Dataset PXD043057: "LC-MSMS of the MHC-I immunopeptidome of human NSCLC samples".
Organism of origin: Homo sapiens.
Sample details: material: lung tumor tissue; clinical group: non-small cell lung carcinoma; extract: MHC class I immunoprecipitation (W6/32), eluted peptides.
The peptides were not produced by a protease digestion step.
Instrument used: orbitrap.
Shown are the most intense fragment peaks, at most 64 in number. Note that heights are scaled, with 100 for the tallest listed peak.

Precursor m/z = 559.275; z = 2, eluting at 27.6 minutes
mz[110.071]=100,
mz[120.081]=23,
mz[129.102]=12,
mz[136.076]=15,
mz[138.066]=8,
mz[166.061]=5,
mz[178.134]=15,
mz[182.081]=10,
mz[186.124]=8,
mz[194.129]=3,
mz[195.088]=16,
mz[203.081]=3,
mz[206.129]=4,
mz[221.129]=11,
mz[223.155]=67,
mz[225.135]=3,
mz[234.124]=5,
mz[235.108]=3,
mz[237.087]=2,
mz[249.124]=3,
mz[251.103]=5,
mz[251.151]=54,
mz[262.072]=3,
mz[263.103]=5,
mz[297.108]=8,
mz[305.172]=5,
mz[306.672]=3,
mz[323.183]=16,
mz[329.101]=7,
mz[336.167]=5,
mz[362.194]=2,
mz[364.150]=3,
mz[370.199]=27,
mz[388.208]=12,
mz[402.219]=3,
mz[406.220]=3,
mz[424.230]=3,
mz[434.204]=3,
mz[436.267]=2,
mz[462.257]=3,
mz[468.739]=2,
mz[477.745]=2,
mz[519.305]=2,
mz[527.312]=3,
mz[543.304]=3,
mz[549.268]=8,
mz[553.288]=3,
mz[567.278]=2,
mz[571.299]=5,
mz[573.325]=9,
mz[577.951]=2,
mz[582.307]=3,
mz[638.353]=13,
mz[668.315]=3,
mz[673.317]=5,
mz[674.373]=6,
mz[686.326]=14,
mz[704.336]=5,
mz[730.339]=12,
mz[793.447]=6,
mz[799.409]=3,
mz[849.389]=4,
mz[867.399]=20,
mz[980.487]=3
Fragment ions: immonium H (110.071), immonium F (120.081), immonium Y (136.076), y1 (182.081), int. GK (186.124), int. HG (195.088), int. TF-CO (221.129), a2 (223.155), int. FD-CO (235.108), int. TF (249.124), b2 (251.151), int. FD (263.103), y2 (297.108), int. HGK (323.183), int. TFD (364.150), b3-H2O (370.199), b3 (388.208), b7-H2O++ (402.219), int. HGKT (424.230), y7++ (434.204), int. LHGK (436.267), b8++ (468.739), b5 (573.325), y5 (673.317), b6 (674.373), y6 (730.339), y7-H2O (849.389), y7 (867.399), y8 (980.487)
Top hit: HLHGKTFDY, 99%
Modifications: none
Intensity explained: 72%
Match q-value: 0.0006
Precursor neutral mass: 1116.535 Da